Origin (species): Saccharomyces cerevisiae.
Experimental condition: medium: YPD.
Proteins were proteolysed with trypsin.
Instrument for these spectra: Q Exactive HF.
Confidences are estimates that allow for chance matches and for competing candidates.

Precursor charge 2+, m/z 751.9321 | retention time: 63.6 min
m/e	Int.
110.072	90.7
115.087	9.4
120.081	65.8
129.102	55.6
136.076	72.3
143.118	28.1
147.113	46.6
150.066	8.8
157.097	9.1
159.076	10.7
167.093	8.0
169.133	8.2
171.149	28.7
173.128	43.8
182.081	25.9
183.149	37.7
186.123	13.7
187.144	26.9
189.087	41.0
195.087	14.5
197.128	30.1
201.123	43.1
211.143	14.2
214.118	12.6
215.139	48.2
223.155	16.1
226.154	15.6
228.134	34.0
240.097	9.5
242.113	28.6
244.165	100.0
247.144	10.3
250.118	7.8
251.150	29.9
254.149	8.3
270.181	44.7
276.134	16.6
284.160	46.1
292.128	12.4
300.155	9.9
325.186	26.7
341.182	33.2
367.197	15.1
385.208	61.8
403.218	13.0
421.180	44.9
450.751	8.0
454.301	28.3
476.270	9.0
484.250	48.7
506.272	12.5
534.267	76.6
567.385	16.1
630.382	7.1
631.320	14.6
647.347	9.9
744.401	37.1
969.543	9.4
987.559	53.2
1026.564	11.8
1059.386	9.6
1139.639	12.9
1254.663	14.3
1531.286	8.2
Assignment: STLTLPGHELPLPK
Confidence: 0.99
Modifications: none
Theoretical neutral mass: 1501.8504 Da
Matched intensity: 40%
Backbone bonds with an ion: 7 of 13
Protein's organism: Saccharomyces cerevisiae
Residues the ladder does not order: S1-T2, L3-T4, P6-E9, P11-L12
Labelled peaks:
110.072,H immonium
129.102,y1-H2O+
147.113,y1+
189.087,b2+
226.154,y2-H2O+
244.165,y2+
284.160,b3-H2O+
385.208,b4-H2O+
403.218,b4+
421.180,int PGHE
454.301,y4+
534.267,int PGHEL
567.385,y5+
631.320,int PGHELP
969.543,y9-H2O+
987.559,y9+